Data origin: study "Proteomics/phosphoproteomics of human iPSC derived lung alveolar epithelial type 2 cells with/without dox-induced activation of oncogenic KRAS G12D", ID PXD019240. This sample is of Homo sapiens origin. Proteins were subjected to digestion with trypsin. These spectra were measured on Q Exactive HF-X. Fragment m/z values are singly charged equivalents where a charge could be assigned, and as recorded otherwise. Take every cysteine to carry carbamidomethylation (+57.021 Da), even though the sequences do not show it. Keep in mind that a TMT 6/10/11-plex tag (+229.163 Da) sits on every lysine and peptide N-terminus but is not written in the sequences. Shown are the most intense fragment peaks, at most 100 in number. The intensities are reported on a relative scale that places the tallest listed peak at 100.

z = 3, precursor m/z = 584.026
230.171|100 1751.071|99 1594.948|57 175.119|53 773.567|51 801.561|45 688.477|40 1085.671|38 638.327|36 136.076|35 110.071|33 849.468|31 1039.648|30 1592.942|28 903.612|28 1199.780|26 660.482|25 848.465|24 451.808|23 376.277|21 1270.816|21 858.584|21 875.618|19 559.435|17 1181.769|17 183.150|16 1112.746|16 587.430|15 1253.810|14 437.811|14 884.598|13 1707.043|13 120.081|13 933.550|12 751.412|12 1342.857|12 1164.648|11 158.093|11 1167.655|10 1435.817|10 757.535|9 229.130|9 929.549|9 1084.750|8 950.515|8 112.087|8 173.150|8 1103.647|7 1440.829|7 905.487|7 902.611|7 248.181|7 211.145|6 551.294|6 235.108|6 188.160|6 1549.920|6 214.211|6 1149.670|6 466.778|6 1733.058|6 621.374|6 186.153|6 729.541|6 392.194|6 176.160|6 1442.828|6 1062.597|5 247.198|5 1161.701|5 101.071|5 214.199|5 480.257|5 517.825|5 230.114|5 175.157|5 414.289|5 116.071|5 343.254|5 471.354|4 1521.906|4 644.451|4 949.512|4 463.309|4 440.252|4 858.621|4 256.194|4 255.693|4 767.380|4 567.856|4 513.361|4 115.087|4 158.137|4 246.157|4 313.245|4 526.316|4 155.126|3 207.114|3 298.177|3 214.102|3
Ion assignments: {"112.09": "immonium R-NH3", "136.08": "immonium Y", "158.09": "y1-NH3", "175.12": "y1", "229.13": "y2-NH3", "230.11": "internal SAA", "230.17": "cleaved tag", "246.16": "y2", "298.18": "internal PIS", "392.19": "y3-NH3", "440.25": "internal PISAA", "451.81": "b4^2", "480.26": "y4", "551.29": "y5", "559.44": "a1", "587.43": "b1", "638.33": "y6", "660.48": "a2", "688.48": "b2", "751.41": "y7", "773.57": "a3", "801.56": "b3", "848.47": "y8", "884.60": "b4-H2O", "902.61": "b4", "949.51": "y9", "1062.60": "y10", "1084.75": "a6", "1112.75": "b6", "1181.77": "b7-H2O", "1199.78": "b7", "1270.82": "b8"}
Interpretation: KTLTPISAAYAR - almost certain, 99%
PTMs: only the fixed ones; Elemental formula: C74[13C]8H138N18[15N]2O21; Explained intensity: 46%; Cleavages seen: 10 of 11; Measured neutral mass: 1749.056 Da; Cleavage: one end was not made by the enzyme